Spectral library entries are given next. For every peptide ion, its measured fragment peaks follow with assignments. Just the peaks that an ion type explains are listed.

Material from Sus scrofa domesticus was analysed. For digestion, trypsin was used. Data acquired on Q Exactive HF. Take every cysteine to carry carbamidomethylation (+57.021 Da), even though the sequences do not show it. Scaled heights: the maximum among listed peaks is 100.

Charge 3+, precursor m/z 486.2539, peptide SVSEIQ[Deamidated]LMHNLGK
[102.055, 3] "imm E",
[110.072, 6] "imm H",
[129.102, 6] "y1-H2O",
[130.086, 3] "y1-NH3",
[147.113, 4] "y1",
[159.113, 100] "y3^2",
[186.124, 2] "y2-H2O",
[187.108, 16] "b2",
[189.087, 16] "int. SE-CO",
[199.072, 2] "int. SE-H2O",
[204.135, 8] "y2",
[215.139, 8] "int. EI-CO",
[217.082, 28] "int. SE",
[243.134, 9] "int. EI",
[252.108, 4] "int. HN",
[269.106, 2] "int. MH",
[317.218, 3] "y3",
[330.166, 4] "int. SEI",
[383.151, 2] "int. MHN",
[431.262, 5] "y4",
[459.209, 3] "int. SEIQ[Deamidated]",
[496.234, 3] "int. LMHN",
[527.791, 4] "y9^2",
[568.319, 8] "y5",
[635.825, 3] "y11^2",
[699.359, 8] "y6",
[812.447, 8] "y7",
[941.489, 7] "y8",
[1054.575, 3] "y9"
Confidence: high, 99%

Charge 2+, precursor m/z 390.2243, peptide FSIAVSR
[120.081, 100] "imm F",
[158.093, 4] "y1-NH3",
[159.112, 3] "int. VS-CO",
[173.128, 3] "int. SI-CO",
[175.119, 13] "y1",
[185.130, 3] "int. IA",
[187.109, 8] "int. VS",
[201.123, 3] "int. SI",
[207.113, 27] "a2",
[217.098, 3] "b2-H2O",
[235.107, 17] "b2",
[245.124, 13] "y2-NH3",
[361.218, 11] "y3",
[432.258, 43] "y4",
[545.343, 31] "y5",
[632.375, 32] "y6"
Confidence: high, 99%